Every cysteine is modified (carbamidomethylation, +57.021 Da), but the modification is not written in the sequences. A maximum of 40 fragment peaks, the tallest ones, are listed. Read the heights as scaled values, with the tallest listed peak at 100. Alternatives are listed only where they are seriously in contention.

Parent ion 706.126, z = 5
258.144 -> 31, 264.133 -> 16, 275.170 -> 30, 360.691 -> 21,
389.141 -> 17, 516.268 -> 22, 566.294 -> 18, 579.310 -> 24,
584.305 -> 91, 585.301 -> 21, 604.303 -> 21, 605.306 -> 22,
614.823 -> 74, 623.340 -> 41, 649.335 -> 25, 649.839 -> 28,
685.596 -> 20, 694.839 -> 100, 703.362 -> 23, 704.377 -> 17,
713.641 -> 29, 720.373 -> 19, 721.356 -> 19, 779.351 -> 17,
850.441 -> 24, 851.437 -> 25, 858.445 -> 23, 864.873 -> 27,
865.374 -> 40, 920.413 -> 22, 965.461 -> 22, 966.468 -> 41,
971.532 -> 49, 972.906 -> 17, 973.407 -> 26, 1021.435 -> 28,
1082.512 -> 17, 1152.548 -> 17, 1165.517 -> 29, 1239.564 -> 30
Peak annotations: y2 at 275.170; y5 at 584.305; y6 at 721.356; y9 at 1165.517; y14++ at 864.873; y16++ at 972.906; y17++ at 1021.435; y18+++ at 713.641; b8 at 858.445; b9 at 971.532; b10++ at 579.310; b11++ at 614.823; b12++ at 694.839; y2-NH3 at 258.144; y5-H2O at 566.294; y6-H2O at 703.362; y14++ isotope at 865.374; y16++ isotope at 973.407
Peptide matches:
* KLGYTTGHIWACPPSEGDDYIFHCHPPDQK, probability 90%
Chemical formula: C158H224N42O47S2
Intensity explained: 57%
From protein: Histone acetyltransferase p300 (EP300, Q09472)
Position in protein: 1427-1456
Protein's organism: Homo sapiens

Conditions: Organism(s): Homo sapiens. Conditions of this sample: strain: K562; treatment: none (nuclear proteome); extract: nuclear extract, FASP digest; method: label-free, SAX fractionation; fraction: SAX pH 4. The peptides come from proteins digested with trypsin. MS/MS fragmentation: HCD.